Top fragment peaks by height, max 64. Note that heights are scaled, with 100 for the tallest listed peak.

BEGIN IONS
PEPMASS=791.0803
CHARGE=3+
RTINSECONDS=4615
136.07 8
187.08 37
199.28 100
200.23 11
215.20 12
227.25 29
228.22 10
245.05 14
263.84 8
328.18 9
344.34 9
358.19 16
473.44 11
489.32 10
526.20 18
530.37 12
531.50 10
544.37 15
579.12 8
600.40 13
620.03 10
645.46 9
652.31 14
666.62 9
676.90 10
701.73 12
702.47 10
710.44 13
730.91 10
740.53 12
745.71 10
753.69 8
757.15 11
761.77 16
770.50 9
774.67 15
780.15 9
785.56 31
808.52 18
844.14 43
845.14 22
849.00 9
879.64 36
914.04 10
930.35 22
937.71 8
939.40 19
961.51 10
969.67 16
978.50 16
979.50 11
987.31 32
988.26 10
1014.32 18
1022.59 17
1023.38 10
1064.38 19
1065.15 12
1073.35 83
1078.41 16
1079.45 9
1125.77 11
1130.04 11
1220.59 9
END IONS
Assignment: ILTANTAFLDLTQHATEEQVR (prob. 99%)
Elemental formula: C103H167N29O35
Monoisotopic mass: 2370.2179 Da
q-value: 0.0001
Source protein: Transcriptional regulator PpsR (ppsR, A0A1S1P639)
Residues: 306-326
Organism: Methylorubrum extorquens
Residues the ladder does not order: F8-Q13, H14-R21
Annotated peaks: 199.28: a2; 1073.35: y19^2+; 844.14: y14^2+; 879.64: y15^2+; 987.31: y17^2+; 785.56: parent-18^3+; 227.25: b2; 930.35: y16^2+; 1022.59: y18^2+; 969.67: y8; 1130.04: y20^2+; 770.50: y13^2+ or b14^2+; 328.18: b3; 753.69: y20^3+

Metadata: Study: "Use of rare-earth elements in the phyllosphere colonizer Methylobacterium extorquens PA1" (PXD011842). The specimen is from Methylorubrum extorquens PA1. The sample: strain: PA1; material: bacterial cells. The peptides come from proteins digested with trypsin. Spectra were recorded on Orbitrap Fusion using HCD fragmentation. MS2 resolution: low (0.5 m/z tolerance).